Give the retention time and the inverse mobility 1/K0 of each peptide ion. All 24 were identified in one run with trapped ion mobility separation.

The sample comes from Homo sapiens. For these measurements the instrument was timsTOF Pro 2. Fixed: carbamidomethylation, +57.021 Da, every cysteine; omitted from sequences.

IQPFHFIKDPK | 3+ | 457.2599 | 52.4 min | 0.811
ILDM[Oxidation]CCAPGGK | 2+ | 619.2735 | 36.2 min | 0.949
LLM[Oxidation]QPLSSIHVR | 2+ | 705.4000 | 58.5 min | 1.022
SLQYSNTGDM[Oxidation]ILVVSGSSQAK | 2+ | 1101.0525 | 64.5 min | 1.275
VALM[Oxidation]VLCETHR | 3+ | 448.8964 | 50.8 min | 0.766
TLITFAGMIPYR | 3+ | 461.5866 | 88.7 min | 0.836
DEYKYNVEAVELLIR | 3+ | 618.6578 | 85.2 min | 0.906
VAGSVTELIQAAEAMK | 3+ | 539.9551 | 89.7 min | 0.827
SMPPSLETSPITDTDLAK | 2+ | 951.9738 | 73.0 min | 1.166
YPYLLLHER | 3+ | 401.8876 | 58.0 min | 0.771
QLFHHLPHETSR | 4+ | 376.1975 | 27.0 min | 0.742
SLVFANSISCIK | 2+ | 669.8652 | 70.9 min | 0.985
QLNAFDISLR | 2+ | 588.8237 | 73.6 min | 0.911
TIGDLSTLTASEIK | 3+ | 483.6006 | 72.6 min | 0.849
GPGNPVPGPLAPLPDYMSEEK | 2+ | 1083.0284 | 81.5 min | 1.218
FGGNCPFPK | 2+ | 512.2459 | 45.5 min | 0.883
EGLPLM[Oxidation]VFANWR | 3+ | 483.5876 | 91.5 min | 0.836
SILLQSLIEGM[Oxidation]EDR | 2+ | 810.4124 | 84.7 min | 1.079
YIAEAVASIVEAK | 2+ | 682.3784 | 77.3 min | 1.062
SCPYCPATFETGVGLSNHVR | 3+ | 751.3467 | 63.0 min | 1.018
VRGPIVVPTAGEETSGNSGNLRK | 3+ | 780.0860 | 46.4 min | 1.079
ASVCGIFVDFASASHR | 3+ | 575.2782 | 76.6 min | 0.869
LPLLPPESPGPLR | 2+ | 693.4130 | 76.6 min | 0.999
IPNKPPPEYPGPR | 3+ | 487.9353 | 40.3 min | 0.886